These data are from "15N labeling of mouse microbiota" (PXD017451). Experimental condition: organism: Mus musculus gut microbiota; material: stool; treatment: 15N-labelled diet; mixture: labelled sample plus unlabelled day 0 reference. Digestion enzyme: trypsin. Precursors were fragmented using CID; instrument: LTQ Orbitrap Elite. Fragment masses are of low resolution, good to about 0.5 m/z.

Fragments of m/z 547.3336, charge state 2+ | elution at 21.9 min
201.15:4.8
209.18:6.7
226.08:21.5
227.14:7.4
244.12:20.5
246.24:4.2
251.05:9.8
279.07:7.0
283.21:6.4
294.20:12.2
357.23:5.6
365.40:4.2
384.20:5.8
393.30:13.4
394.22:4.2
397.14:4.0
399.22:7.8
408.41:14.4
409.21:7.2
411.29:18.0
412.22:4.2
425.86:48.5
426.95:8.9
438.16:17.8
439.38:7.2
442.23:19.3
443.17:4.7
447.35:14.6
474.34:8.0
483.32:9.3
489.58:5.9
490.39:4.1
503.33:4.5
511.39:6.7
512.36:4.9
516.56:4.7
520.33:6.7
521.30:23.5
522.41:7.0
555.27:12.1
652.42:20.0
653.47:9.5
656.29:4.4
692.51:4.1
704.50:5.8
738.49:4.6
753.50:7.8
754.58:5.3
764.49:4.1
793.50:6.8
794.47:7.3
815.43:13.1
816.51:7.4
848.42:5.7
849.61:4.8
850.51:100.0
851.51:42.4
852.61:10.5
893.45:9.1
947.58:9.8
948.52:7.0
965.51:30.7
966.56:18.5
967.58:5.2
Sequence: KDPTIPPVVK, firm
Error: -1.5 ppm
Intensity explained: 54%
Cleavages seen: 7 of 9
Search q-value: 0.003
Measured neutral mass: 1092.653 Da
Fragment ions: y8 = 850.51 | y8²⁺ = 425.86 | y8+i = 851.51 | y9 = 965.51 | y5-H2O = 521.30 | b2-H2O = 226.08 | b2 = 244.12 | y6 = 652.42 | b4 or y4 = 442.23 | y9+i = 966.56 | b5 = 555.27 | b9 = 947.58 | y6+i = 653.47 | y9²⁺ = 483.32 | y7 = 753.50 | b8 = 848.42 | y2 = 246.24